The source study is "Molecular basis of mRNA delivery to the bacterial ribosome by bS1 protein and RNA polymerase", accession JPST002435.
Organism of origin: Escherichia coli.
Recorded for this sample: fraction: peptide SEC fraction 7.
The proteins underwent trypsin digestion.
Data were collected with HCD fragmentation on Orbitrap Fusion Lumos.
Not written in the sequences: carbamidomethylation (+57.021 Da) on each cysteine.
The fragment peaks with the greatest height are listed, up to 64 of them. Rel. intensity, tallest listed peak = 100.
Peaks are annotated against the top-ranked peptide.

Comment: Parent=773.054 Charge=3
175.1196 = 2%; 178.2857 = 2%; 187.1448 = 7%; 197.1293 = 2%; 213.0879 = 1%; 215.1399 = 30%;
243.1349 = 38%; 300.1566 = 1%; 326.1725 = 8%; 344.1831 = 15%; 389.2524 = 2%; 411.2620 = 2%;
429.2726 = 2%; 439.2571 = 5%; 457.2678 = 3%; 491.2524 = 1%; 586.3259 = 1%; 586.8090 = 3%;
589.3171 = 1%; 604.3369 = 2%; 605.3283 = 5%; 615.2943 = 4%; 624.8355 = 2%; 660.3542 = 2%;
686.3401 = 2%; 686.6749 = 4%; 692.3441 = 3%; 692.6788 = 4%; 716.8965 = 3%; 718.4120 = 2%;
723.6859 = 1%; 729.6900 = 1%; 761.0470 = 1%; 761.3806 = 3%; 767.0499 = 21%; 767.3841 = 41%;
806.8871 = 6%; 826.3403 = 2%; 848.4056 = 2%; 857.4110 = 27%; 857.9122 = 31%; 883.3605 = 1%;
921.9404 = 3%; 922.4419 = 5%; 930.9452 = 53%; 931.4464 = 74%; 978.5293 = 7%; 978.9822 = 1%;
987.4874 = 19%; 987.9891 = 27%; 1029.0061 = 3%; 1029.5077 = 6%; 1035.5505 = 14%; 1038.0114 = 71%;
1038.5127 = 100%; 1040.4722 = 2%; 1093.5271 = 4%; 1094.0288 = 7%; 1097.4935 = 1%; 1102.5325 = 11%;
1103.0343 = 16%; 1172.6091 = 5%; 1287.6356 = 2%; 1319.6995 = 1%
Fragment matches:
  175.1196 y1
  389.2524 y3
  605.3283 y5
  718.4120 y6
  978.5293 y8
  1035.5505 y9
  1172.6091 y10
  586.8090 y10 2+
  1287.6356 y11
  806.8871 y14 2+
  857.4110 y15 2+
  930.9452 y16 2+
  987.4874 y17 2+
  1038.0114 y18 2+
  692.3441 y18 3+
  1102.5325 y19 2+
  243.1349 b2
  344.1831 b3
  457.2678 b4
  604.3369 b5
  921.9404 y16-H2O 2+
  978.9822 y17-NH3 2+
  1029.0061 y18-H2O 2+
  1029.5077 y18-NH3 2+
  1093.5271 y19-H2O 2+
  1094.0288 y19-NH3 2+
  326.1725 b3-H2O
  439.2571 b4-H2O
  586.3259 b5-H2O
  848.4056 b15-NH3 2+
  215.1399 a2
  429.2726 a4
  767.0499 precursor-H2O 3+
  767.3841 precursor-NH3 3+
  491.2524 ETLF internal
  692.6788 y18 3+ isotope
  857.9122 y15 2+ isotope
  922.4419 y16-H2O 2+ isotope
  931.4464 y16 2+ isotope
  987.9891 y17 2+ isotope
  1038.5127 y18 2+ isotope
  1103.0343 y19 2+ isotope
Suggested sequence: IETLFTN[-17.0265]DLDHGPYISETLR
Match confidence: likely, 65%
Alternative assignments: none close